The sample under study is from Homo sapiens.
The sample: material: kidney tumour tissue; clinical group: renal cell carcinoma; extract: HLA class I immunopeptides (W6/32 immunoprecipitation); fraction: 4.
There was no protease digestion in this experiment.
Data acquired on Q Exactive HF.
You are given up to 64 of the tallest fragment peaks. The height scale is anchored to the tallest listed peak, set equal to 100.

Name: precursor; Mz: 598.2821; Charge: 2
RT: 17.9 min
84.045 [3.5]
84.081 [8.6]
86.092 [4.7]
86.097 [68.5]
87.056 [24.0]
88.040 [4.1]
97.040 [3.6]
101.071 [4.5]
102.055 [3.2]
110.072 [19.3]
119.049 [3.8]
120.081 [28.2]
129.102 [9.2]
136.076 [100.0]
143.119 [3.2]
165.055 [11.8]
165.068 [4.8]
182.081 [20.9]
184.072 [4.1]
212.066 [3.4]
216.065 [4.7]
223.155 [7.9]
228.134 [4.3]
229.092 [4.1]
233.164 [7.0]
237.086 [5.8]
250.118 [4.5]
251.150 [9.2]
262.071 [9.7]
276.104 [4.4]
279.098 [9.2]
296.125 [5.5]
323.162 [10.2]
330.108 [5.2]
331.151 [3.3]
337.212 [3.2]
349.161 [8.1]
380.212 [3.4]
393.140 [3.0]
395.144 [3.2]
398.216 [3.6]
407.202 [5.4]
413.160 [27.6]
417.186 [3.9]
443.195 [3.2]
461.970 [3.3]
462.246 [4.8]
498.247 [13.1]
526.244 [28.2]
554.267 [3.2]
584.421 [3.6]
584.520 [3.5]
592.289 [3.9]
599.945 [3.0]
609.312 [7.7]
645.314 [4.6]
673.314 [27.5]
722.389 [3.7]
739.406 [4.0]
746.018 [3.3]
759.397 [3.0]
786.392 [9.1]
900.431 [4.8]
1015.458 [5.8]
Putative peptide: M(ox)QHIFLNNY
P(correct): 0.99
Monoisotopic mass: 1194.5492 Da
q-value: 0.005
Protein: Inositol 1,4,5-trisphosphate-gated calcium channel ITPR3 (ITPR3, Q14573)
Protein's organism: Homo sapiens
Precursor neutral mass: 1194.550 Da
Order not fixed by the main ion series: M1-Q2
Explained peaks: y1 (182.081) | y2 (296.125) | b2 (276.104) | b3 (413.160) | b4 (526.244) | b5 (673.314) | b6 (786.392) | b7 (900.431) | y2-NH3 (279.098) | y3-NH3 (393.140) | b3-CH4SO (349.161) | b3-H2O (395.144) | b4-CH4SO (462.246) | b5-CH4SO (609.312) | a4 (498.247) | a5 (645.314) | internal HI-CO (223.155) | internal LN (228.134) | internal NN (229.092) | internal HI (251.150) | internal HIF (398.216) | imm(Q-NH3) (84.045) | imm(L/I) (86.097) | imm(N) (87.056) | imm(Q) (101.071) | imm(H) (110.072) | imm(F) (120.081) | imm(Y) (136.076)